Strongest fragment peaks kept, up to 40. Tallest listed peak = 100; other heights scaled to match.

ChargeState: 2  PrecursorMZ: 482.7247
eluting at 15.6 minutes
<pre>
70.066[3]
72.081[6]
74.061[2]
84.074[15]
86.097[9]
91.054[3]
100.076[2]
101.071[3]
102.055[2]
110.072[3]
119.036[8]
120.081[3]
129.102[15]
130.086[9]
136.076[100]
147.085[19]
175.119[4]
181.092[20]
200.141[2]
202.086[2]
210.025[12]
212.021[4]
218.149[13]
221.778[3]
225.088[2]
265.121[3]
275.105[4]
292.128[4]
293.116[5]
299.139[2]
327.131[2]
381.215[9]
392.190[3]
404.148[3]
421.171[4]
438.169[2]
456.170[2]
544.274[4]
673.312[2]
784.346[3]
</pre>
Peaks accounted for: 101.071 [imm Q], 102.055 [imm E], 129.102 [y1-H2O], 130.086 [y1-NH3], 136.076 [imm Y], 200.141 [y2-H2O], 218.149 [y2], 275.105 [b2-NH3], 292.128 [b2], 299.139 [int. YY-CO], 327.131 [int. YY], 381.215 [y3], 392.190 [y6-H2O++], 404.148 [b3-NH3], 421.171 [b3], 544.274 [y4], 673.312 [y5], 784.346 [y6-NH3]
Peptide candidates: {"YQEYYAK": "98%"}
Modified residues: none | Calculated monoisotopic mass: 963.4338 Da | Precursor mass error: +1.1 ppm | Backbone bonds with an ion: 4 of 6 | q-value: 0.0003 | Organism: Streptococcus pneumoniae | Residues the ladder does not order: Y1-Q2, A6-K7

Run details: The study covers Streptococcus pneumoniae TIGR4 and Streptococcus pneumoniae D39. Experimental condition: strain: TIGR4; genotype: wild type; material: cell lysate; extract: size-exclusion fractions 4-5, >10 kDa, SDS-PAGE band. The peptides come from proteins digested with trypsin. MS instrument: Q Exactive HF.